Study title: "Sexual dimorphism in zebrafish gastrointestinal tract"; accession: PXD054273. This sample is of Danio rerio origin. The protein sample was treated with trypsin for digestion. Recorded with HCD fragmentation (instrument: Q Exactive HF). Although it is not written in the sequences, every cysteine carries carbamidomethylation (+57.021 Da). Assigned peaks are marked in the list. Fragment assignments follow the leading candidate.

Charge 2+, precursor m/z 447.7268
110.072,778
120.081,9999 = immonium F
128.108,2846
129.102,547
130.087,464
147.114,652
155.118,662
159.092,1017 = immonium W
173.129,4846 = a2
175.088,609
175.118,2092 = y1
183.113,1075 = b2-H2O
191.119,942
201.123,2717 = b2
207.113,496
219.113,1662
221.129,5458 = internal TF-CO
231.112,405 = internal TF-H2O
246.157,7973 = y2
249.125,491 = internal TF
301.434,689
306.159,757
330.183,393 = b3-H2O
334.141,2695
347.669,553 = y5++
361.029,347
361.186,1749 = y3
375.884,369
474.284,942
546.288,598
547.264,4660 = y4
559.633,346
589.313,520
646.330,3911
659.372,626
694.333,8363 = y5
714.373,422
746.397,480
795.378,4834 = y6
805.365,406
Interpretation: VTFWDAR
Confidence: 99%
PTMs: none | Chemical formula: C42H59N11O11 | Calculated mass: 893.4396 Da | Bond coverage: 6 of 6 | Peptide ends: one end was not made by the enzyme | Order not fixed by the main ion series: none